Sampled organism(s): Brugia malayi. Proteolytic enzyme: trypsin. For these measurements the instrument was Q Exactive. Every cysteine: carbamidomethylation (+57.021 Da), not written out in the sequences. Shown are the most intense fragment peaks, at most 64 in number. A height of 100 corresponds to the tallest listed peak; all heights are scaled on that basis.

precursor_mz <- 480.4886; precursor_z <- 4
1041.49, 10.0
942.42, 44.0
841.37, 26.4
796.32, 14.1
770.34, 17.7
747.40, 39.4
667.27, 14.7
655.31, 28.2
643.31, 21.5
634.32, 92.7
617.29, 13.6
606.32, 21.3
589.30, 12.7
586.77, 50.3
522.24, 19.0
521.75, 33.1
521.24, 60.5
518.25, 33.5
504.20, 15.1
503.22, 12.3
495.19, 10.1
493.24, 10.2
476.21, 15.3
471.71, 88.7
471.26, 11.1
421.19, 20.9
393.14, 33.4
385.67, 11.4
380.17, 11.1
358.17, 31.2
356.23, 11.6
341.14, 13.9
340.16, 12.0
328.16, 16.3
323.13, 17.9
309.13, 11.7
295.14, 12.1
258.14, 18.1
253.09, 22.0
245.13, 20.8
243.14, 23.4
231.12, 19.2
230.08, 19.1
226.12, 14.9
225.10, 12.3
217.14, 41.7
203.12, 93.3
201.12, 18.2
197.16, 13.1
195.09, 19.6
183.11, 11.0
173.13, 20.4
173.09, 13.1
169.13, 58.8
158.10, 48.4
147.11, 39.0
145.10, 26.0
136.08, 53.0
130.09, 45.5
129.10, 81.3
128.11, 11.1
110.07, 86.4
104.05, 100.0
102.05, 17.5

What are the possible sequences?
KNDYILMVTADHGNAEK (confident, 99%)

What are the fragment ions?
102.05,imm E
104.05,imm M
110.07,imm H
129.10,y1-H2O
130.09,y1-NH3
136.08,imm Y
145.10,int TA-CO
147.11,y1
173.09,int TA
173.13,int VT-CO
183.11,int VT-H2O
195.09,int HG
201.12,int VT
203.12,int MV-CO
217.14,int LM-CO
225.10,int DH-CO
226.12,b2-NH3
230.08,int ND
231.12,int MV
243.14,b2
245.13,int LM
253.09,int DH
258.14,y2-H2O
309.13,int HGN
328.16,y6 2+
340.16,b3-H2O
341.14,b3-NH3
358.17,b3
380.17,int HGNA
385.67,y7 2+
393.14,int NDY
421.19,y8 2+
471.71,y9 2+
503.22,b4-H2O
504.20,b4-NH3
518.25,y5
586.77,y11 2+
606.32,a5
617.29,b5-NH3
634.32,b5
643.31,y12 2+
655.31,y6
747.40,b6
770.34,y7
841.37,y8
942.42,y9
1041.49,y10

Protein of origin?
2,3-bisphosphoglycerate-independent phosphoglycerate mutase (ipgm-1, Q4VWF8), residues 432 to 448 (other genes whose proteins hold it: 1).

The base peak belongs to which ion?
Ion: imm M. m/z: 104.05. Corresponds to the immonium ion of methionine.

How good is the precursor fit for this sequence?
Theoretical m/z = 480.4886, thus error = -0.1 ppm.

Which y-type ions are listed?
y1, y5, y6, y7, y8, y9, y10, y11 and y12.